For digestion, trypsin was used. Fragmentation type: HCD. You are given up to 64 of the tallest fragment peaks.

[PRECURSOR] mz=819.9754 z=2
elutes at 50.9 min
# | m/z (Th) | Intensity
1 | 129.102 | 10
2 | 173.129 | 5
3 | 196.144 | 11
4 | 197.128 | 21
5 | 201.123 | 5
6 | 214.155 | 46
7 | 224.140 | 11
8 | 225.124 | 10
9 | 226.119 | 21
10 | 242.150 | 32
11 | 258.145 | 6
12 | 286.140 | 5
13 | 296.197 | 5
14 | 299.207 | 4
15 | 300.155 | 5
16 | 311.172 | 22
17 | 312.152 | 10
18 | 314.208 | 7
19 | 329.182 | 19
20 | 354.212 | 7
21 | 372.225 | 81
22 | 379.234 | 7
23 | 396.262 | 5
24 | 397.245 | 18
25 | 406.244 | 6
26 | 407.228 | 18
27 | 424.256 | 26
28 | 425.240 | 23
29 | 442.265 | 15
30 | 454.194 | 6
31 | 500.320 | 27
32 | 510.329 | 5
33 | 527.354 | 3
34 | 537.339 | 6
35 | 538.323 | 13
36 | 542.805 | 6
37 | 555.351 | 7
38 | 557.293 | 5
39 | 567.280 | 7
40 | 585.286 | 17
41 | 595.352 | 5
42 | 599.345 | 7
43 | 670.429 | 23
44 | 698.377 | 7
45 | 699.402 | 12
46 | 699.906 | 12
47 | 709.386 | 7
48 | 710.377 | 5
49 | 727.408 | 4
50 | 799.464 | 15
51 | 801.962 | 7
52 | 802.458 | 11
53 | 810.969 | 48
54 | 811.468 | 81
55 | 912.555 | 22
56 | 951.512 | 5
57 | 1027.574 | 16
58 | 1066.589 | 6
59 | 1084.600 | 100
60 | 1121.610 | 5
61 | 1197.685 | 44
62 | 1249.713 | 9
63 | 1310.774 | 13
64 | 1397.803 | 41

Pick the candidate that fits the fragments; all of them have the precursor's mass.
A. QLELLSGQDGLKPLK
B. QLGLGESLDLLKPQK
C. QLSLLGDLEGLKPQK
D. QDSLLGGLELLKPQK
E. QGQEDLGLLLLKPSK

QLSLLGDLEGLKPQK, option C. Compare the matched b and y ions: 3 for A, 5 for B, 18 for C, 3 for D and 0 for E.

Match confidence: 0.99
Fragment ions: y1-H2O at 129.102, internal-LS-CO at 173.129, internal-LS at 201.123, a2 at 214.155, b2-H2O at 224.140, b2-NH3 at 225.124, internal-PQ at 226.119, b2 at 242.150, y2-NH3 at 258.145, internal-LGD at 286.140, internal-LSL-H2O at 296.197, internal-GLK at 299.207, internal-LEG at 300.155, b3-H2O at 311.172, b3-NH3 at 312.152, internal-LSL at 314.208, b3 at 329.182, y3-H2O at 354.212, y3 at 372.225, internal-GLKP at 396.262, b4-H2O at 424.256, b4-NH3 at 425.240, b4 at 442.265, y4 at 500.320, a5 at 527.354, b5-H2O at 537.339, b5-NH3 at 538.323, y10++ at 542.805, b5 at 555.351, b6-NH3 at 595.352, y11++ at 599.345, y6 at 670.429, y13++ at 699.402, y13++ isotope at 699.906, b7-H2O at 709.386, b7-NH3 at 710.377, b7 at 727.408, y7 at 799.464, parent-H2O++ at 810.969, parent-NH3++ at 811.468, y8 at 912.555, b9-H2O at 951.512, y9 at 1027.574, y10-H2O at 1066.589, y10 at 1084.600, b11-H2O at 1121.610, y11 at 1197.685, b12-H2O at 1249.713, y12 at 1310.774, y13 at 1397.803